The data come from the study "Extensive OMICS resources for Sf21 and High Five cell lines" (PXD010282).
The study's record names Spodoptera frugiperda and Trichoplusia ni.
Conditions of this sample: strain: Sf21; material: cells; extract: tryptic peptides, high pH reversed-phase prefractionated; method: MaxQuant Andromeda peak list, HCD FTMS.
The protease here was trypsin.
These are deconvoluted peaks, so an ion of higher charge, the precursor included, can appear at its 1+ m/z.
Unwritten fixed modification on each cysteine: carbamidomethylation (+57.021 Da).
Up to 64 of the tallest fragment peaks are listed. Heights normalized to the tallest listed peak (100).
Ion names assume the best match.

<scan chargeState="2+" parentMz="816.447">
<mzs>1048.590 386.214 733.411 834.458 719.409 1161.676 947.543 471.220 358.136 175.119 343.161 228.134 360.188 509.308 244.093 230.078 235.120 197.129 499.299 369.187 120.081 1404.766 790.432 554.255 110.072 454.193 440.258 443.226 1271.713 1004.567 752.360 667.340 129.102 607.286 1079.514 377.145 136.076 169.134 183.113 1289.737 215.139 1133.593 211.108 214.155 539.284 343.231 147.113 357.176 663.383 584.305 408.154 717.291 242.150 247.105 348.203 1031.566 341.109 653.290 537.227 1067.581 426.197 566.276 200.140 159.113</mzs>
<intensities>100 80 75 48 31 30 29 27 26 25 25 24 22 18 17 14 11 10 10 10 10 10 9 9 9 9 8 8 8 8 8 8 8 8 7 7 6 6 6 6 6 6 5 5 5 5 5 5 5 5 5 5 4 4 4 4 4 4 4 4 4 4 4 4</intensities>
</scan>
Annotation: 175.119 -> y1 +R, 386.214 -> y3 +PN, 499.299 -> y4 +I, 733.411 -> y6 +PH, 834.458 -> y7 +T, 947.543 -> y8 +I, 1048.590 -> y9 +T, 1161.676 -> y10 +I, 1289.737 -> y11 +Q, 1404.766 -> y12 +D, 228.134 -> b2 +IN, 343.161 -> b3 +D, 471.220 -> b4 +Q, 584.305 -> b5 +I, 1133.593 -> b10, 369.187 -> y3-NH3, 1031.566 -> y9-NH3, 1271.713 -> y11-H2O, 211.108 -> b2-NH3, 454.193 -> b4-NH3, 667.340 -> b6-H2O, 200.140 -> a2, 443.226 -> a4, 197.129 -> internal IT-H2O, 214.155 -> internal QI-CO, 215.139 -> internal IT, 230.078 -> internal ND, 235.120 -> internal PH, 242.150 -> internal QI, 244.093 -> internal DQ, 348.203 -> internal PHI, 357.176 -> internal DQI, 358.136 -> internal NDQ, 110.072 -> imm. H
Suggested sequence: INDQITITPHIPNR
Estimated probability: 99%
Other possibilities: none found
Modified residues: none
Formula: C71H118N22O22
Calculated monoisotopic mass: 1630.8791 Da
Explained intensity: 74%
Bonds covered: 10 of 13
Neutral mass: 1630.879 Da